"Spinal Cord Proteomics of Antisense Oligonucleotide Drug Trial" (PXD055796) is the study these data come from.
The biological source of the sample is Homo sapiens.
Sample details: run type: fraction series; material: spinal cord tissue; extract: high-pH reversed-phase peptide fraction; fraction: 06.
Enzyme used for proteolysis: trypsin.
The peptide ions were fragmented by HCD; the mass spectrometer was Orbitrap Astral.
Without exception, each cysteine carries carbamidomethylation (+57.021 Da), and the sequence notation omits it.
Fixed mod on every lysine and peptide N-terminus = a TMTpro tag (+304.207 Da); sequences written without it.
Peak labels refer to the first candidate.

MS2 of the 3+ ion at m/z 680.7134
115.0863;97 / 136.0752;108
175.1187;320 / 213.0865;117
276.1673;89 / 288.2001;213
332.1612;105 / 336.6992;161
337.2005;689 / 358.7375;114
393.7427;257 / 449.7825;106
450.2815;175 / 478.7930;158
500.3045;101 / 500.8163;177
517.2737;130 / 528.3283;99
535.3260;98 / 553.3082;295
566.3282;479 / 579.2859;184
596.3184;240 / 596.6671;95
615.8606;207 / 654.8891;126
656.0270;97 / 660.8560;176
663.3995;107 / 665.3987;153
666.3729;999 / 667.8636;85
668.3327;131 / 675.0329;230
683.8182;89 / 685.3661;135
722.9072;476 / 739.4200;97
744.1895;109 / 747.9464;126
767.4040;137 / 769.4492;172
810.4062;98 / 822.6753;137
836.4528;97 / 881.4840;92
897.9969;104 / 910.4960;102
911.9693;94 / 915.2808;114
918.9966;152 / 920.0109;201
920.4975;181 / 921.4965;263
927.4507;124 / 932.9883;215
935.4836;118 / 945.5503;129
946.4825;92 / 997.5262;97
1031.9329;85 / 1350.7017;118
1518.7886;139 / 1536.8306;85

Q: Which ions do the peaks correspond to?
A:
mz,ion
175.1187,y1
276.1673,y2
596.3184,y4
810.4062,y6
337.2005,b3++
393.7427,b4++
450.2815,b5++
500.8163,b6++
566.3282,b7++
615.8606,b8++
665.3987,b9++
722.9072,b10++
579.2859,y4-NH3
1350.7017,y11-NH3
769.4492,b4-NH3
675.0329,precursor-NH3+++
332.1612,internal TMV
136.0752,Y immonium

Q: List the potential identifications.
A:
#1 RPDLLTMVVDYR[+0.9840]TR - 0.90

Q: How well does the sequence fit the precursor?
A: Using the theoretical m/z of 680.7126, one obtains an error of +1.2 ppm.